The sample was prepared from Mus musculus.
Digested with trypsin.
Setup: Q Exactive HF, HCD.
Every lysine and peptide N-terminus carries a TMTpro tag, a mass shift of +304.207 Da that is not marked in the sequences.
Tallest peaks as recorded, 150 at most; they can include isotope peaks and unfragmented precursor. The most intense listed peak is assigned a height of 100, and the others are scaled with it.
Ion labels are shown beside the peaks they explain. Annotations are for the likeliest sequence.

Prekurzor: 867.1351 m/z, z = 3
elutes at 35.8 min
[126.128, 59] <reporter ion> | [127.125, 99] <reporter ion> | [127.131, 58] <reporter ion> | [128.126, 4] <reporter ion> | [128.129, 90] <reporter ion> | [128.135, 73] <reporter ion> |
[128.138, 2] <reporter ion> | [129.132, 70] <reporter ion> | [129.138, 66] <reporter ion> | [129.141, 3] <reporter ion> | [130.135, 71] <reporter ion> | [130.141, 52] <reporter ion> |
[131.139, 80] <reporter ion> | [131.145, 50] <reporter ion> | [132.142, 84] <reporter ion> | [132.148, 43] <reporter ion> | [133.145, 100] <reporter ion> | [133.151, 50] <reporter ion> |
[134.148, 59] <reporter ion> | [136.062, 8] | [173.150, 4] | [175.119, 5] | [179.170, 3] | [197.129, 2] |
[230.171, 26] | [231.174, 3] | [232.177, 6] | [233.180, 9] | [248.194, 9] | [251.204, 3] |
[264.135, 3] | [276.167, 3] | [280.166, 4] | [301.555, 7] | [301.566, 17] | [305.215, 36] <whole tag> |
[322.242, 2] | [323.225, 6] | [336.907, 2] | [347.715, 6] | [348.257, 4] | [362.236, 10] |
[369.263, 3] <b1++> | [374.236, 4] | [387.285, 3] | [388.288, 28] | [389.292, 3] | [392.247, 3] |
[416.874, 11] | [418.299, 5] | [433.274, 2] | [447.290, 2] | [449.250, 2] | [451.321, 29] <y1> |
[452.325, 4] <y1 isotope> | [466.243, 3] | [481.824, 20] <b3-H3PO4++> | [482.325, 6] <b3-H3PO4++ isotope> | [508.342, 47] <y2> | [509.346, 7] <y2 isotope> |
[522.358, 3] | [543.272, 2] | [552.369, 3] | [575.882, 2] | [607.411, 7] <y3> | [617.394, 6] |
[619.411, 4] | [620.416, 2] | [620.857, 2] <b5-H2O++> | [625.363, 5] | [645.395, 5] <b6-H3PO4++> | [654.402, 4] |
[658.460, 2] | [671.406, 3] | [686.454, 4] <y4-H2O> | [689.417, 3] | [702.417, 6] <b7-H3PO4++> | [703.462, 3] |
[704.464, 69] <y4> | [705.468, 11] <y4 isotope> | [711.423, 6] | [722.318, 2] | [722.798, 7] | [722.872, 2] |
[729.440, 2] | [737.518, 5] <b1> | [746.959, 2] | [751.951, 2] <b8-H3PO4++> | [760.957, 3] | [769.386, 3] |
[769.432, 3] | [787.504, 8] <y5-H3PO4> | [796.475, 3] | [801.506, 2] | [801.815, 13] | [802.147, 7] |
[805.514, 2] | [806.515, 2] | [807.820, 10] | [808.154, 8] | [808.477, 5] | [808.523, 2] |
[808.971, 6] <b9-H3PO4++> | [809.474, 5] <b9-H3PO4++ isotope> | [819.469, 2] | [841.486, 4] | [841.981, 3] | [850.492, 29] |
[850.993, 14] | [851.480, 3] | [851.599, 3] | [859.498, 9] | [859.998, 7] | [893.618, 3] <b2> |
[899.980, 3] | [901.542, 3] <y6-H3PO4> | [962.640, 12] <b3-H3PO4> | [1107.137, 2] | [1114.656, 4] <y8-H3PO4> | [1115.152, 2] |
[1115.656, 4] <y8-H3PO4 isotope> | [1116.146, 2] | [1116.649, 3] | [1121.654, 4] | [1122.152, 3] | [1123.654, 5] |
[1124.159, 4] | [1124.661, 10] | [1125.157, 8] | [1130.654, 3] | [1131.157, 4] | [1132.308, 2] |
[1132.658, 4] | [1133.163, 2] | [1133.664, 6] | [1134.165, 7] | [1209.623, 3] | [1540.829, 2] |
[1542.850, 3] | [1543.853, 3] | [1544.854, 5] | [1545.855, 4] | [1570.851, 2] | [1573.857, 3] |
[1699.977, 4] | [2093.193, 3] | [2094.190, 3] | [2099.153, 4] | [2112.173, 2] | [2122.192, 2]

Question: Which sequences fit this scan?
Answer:
#1 KRS[Phospho]PTENVNT[Phospho]PVGK (prob. 0.99)

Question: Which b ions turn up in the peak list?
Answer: b1 and b2.

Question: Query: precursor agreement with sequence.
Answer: Using the theoretical m/z of 867.1324, one obtains an error of +3.1 ppm.

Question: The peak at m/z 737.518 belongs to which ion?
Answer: m/z 737.518 is assigned as b1, that is, the first residue (K), charge 1+.